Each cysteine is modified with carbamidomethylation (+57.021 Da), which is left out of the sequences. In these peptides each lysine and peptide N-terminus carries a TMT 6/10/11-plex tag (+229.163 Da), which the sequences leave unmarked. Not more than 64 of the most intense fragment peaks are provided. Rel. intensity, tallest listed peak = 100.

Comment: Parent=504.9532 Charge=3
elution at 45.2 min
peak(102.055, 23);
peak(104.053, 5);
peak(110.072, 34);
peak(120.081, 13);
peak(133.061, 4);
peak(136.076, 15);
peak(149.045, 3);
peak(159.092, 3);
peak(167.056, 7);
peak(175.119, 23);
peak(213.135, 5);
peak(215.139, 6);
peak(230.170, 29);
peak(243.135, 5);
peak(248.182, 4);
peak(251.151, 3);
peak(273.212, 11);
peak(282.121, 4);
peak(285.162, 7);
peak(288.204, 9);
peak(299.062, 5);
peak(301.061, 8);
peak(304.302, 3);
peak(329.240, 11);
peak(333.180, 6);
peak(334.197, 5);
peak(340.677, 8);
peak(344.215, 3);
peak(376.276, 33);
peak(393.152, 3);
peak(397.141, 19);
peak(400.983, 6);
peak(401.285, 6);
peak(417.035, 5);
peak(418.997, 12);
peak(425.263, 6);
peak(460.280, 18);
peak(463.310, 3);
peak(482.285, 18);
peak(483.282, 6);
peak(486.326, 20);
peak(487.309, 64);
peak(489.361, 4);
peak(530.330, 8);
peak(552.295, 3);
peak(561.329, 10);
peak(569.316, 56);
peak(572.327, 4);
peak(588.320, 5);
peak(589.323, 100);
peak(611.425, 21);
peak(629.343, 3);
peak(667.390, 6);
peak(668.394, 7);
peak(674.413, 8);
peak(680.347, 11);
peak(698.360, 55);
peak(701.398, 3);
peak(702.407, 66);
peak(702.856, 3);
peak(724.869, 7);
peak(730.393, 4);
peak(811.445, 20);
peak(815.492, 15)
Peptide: VMEILESGHLR (very strong)
Chemical formula: C63[13C]4H114N17[15N]O19S
Monoisotopic mass: 1511.8333 Da
Error: +3.0 ppm
Backbone bonds with an ion: 10 of 10
Organism: Rattus norvegicus
Precursor neutral mass: 1511.838 Da
Residues the ladder does not order: none
Peak identities:
peak(102.055, 23) <E immonium>;
peak(104.053, 5) <M immonium>;
peak(110.072, 34) <H immonium>;
peak(120.081, 13) <unassigned>;
peak(133.061, 4) <unassigned>;
peak(136.076, 15) <unassigned>;
peak(149.045, 3) <unassigned>;
peak(159.092, 3) <unassigned>;
peak(167.056, 7) <unassigned>;
peak(175.119, 23) <y1>;
peak(213.135, 5) <y3^2>;
peak(215.139, 6) <internal-EI-CO>;
peak(230.170, 29) <cleaved tag>;
peak(243.135, 5) <internal-EI>;
peak(248.182, 4) <unassigned>;
peak(251.151, 3) <internal-HL>;
peak(273.212, 11) <unassigned>;
peak(282.121, 4) <internal-SGH>;
peak(285.162, 7) <y5^2>;
peak(288.204, 9) <y2>;
peak(299.062, 5) <unassigned>;
peak(301.061, 8) <unassigned>;
peak(304.302, 3) <unassigned>;
peak(329.240, 11) <b1>;
peak(333.180, 6) <unassigned>;
peak(334.197, 5) <unassigned>;
peak(340.677, 8) <y6-H2O^2>;
peak(344.215, 3) <unassigned>;
peak(376.276, 33) <unassigned>;
peak(393.152, 3) <unassigned>;
peak(397.141, 19) <unassigned>;
peak(400.983, 6) <unassigned>;
peak(401.285, 6) <unassigned>;
peak(417.035, 5) <unassigned>;
peak(418.997, 12) <unassigned>;
peak(425.263, 6) <y3>;
peak(460.280, 18) <b2>;
peak(463.310, 3) <unassigned>;
peak(482.285, 18) <y4>;
peak(483.282, 6) <unassigned>;
peak(486.326, 20) <unassigned>;
peak(487.309, 64) <unassigned>;
peak(489.361, 4) <unassigned>;
peak(530.330, 8) <unassigned>;
peak(552.295, 3) <y5-NH3>;
peak(561.329, 10) <a3>;
peak(569.316, 56) <y5>;
peak(572.327, 4) <unassigned>;
peak(588.320, 5) <unassigned>;
peak(589.323, 100) <b3>;
peak(611.425, 21) <unassigned>;
peak(629.343, 3) <unassigned>;
peak(667.390, 6) <unassigned>;
peak(668.394, 7) <unassigned>;
peak(674.413, 8) <a4>;
peak(680.347, 11) <y6-H2O>;
peak(698.360, 55) <y6>;
peak(701.398, 3) <unassigned>;
peak(702.407, 66) <b4>;
peak(702.856, 3) <unassigned>;
peak(724.869, 7) <unassigned>;
peak(730.393, 4) <unassigned>;
peak(811.445, 20) <y7>;
peak(815.492, 15) <b5>

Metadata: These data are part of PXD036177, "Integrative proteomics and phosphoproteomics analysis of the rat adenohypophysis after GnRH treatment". The sample analysed here came from Rattus norvegicus. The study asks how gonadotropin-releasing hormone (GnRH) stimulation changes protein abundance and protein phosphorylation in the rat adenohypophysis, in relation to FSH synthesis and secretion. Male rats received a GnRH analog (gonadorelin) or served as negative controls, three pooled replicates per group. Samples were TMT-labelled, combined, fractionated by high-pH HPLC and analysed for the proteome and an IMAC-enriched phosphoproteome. Sample conditions: material: adenohypophysis; multiplexed conditions: negative control and GnRH (gonadorelin) treated. Peptides were generated by digestion with trypsin. Acquired on Q Exactive HF with HCD.